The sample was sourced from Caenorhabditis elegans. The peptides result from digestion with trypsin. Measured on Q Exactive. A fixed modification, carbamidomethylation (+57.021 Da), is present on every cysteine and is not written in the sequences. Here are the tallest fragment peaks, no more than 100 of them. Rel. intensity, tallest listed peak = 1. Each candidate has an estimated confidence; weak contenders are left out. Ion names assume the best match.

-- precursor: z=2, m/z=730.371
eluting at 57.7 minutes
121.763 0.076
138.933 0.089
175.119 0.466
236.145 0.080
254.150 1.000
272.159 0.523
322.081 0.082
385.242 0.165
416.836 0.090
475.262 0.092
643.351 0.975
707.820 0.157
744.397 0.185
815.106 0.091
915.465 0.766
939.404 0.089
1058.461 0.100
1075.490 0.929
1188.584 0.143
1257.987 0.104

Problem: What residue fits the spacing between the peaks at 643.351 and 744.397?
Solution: Gap of 101.046 observed, consistent with residue mass 101.048 for threonine (T).

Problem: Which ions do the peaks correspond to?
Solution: 175.119 y(1) +R, 475.262 y(4) +SNV, 643.351 y(6) +PA, 744.397 y(7) +T, 915.465 y(9) +GN, 1075.490 y(10) +C, 1188.584 y(11) +L, 272.159 b(3) +GTL, 385.242 b(4) +L, 1058.461 y(10)-NH3, 254.150 b(3)-H2O

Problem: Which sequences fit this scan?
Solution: GTLLCGNTPASNVR
Match confidence: firm, 99%

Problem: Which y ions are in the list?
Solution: y1, y4, y6, y7, y9, y10 and y11.